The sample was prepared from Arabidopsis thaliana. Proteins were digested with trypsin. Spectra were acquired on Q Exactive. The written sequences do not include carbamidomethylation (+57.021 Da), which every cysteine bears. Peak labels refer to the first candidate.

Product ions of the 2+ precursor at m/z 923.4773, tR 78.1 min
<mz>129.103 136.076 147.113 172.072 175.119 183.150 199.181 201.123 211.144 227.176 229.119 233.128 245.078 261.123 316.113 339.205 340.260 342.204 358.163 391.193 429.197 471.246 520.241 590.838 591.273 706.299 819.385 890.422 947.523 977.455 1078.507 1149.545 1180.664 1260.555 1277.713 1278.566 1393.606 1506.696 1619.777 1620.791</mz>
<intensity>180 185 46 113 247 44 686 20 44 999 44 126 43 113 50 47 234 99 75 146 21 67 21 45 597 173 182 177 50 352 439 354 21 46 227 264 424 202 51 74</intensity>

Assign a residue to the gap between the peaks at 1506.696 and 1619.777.
They sit 113.081 apart, and that matches leucine or isoleucine (L/I) (residue mass 113.084).

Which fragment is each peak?
ion	m/z
y1	175.119
a2	199.181
internal LD-CO	201.123
b2	227.176
internal LD	229.119
internal DE	245.078
internal DEA	316.113
b3	340.260
internal LLD	342.204
internal LDE	358.163
y3	391.193
internal LDEA	429.197
internal LLDE	471.246
y4	520.241
y5	591.273
y6	706.299
y7	819.385
y8	890.422
y9	977.455
y10	1078.507
y11	1149.545
y13	1393.606
y14	1506.696
y15	1619.777
y15 M+1	1620.791

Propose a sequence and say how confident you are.
- ILLLDEATSALDAESER (prob. 99%)

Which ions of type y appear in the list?
y1, y3, y4, y5, y6, y7, y8, y9, y10, y11, y13, y14 and y15.